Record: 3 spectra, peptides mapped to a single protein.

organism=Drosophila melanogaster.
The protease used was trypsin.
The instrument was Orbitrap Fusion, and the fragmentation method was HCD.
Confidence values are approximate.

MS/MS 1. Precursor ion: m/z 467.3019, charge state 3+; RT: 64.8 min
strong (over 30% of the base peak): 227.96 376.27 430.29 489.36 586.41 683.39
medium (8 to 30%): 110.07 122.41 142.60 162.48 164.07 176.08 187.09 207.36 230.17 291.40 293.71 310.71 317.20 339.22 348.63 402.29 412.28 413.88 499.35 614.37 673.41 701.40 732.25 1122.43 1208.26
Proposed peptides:
  (+229.16)-SIPSSLPIK(+229.16)	firm
Fragment ions:
- cleaved tag, 230.17
- y3(2+), 293.71
- b1, 317.20
- y1, 376.27
- a2, 402.29
- b2-H2O, 412.28
- b2, 430.29
- y2, 489.36
- a3, 499.35
- y3, 586.41
- b4, 614.37
- a5, 673.41
- b5-H2O, 683.39
- b5, 701.40

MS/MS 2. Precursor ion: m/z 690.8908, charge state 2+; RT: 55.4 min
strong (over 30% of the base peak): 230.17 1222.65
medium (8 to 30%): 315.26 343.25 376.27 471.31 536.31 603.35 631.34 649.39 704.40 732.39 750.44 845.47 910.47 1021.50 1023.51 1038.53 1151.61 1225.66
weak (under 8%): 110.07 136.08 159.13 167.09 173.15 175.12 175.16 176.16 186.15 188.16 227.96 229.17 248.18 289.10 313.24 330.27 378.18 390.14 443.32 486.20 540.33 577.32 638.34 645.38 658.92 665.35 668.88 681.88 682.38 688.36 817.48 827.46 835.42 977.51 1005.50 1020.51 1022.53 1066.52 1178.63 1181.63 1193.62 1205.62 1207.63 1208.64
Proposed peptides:
  (+229.16)-LQC(+57.02)TLC(+57.02)K(+229.16)	firm
Fragment ions:
- cleaved tag, 230.17
- int. QC(+57.02), 289.10
- a1, 315.26
- b1, 343.25
- y1, 376.27
- int. QC(+57.02)T, 390.14
- a2, 443.32
- b2, 471.31
- y2, 536.31
- a3, 603.35
- b3, 631.34
- y3, 649.39
- parent-H2O(2+), 681.88
- parent-NH3(2+), 682.38
- a4, 704.40
- b4, 732.39
- y4, 750.44
- a5, 817.48
- b5-H2O, 827.46
- b5, 845.47
- y5, 910.47
- a6, 977.51
- b6, 1005.50
- y6-H2O, 1020.51
- y6-NH3, 1021.50
- y6, 1038.53

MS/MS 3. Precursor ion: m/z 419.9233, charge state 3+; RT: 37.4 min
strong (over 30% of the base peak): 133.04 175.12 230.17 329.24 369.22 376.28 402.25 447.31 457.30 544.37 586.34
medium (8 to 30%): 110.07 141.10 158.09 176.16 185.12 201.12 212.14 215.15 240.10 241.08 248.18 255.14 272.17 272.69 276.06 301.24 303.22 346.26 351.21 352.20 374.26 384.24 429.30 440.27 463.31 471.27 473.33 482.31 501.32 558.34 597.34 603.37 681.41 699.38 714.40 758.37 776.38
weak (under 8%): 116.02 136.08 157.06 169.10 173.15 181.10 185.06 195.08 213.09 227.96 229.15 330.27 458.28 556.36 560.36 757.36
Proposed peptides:
  (+229.16)-VQEQPAK(+229.16)	firm
Fragment ions:
- int. PA-CO, 141.10
- int. PA, 169.10
- cleaved tag, 230.17
- y3(2+), 272.69
- a1, 301.24
- b1, 329.24
- y1, 376.28
- a2, 429.30
- b2-NH3, 440.27
- y2, 447.31
- b2, 457.30
- y3, 544.37
- a3, 558.34
- b3, 586.34
- b4, 714.40

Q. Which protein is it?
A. Zinc finger protein indra (indra, Q8IRH5).

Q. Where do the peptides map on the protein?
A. SIPSSLPIK (54-62), VQEQPAK (88-94), LQCTLCK (680-686).

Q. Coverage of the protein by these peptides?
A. They cover 3% of the protein, 23 of its 733 residues.